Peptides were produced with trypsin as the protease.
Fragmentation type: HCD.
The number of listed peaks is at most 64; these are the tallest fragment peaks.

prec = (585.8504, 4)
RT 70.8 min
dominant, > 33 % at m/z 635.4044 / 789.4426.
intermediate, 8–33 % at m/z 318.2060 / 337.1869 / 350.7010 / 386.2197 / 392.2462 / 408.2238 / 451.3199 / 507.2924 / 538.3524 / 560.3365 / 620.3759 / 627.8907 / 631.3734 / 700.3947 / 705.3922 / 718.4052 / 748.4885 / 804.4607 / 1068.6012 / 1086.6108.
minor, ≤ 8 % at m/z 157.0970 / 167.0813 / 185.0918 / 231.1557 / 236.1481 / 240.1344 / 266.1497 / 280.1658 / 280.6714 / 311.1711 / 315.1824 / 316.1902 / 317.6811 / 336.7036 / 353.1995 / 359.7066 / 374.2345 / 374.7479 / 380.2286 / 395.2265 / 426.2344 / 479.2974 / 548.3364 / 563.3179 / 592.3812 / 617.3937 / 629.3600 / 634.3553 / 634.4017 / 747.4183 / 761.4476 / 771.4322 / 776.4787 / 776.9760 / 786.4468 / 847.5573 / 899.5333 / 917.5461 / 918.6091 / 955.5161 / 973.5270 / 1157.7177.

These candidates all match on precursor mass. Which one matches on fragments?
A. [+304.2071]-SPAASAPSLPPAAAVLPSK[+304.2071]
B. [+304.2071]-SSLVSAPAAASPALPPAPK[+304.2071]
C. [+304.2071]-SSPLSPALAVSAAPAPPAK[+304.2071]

It's A: [+304.2071]-SPAASAPSLPPAAAVLPSK[+304.2071]. Matched b and y ions: 17 for A, 2 for B and 2 for C.

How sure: near certain, 99%
Assigned peaks:
635.4044 y3
789.4426 b6
318.2060 y3++
700.3947 b5-H2O
627.8907 y10++
1086.6108 b9
560.3365 b3
408.2238 int(PPAAA)
538.3524 y2
507.2924 int(PPAAAV)
718.4052 b5
631.3734 b4
748.4885 y4
392.2462 b1
337.1869 int(PPAA)
451.3199 y1
1068.6012 b9-H2O
266.1497 int(PPA)
771.4322 b6-H2O
167.0813 int(PS-H2O)
917.5461 y17-H2O++
395.2265 int(PSLP)
185.0918 int(PS)
374.7479 y4++
776.9760 y13++ 13C
955.5161 b8-H2O
157.0970 int(PS-CO)
847.5573 y5
761.4476 a6
776.4787 y13++
973.5270 b8
563.3179 int(PSLPPA)
617.3937 y3-H2O
1157.7177 y9
240.1344 int(PAA)
311.1711 int(PAAA)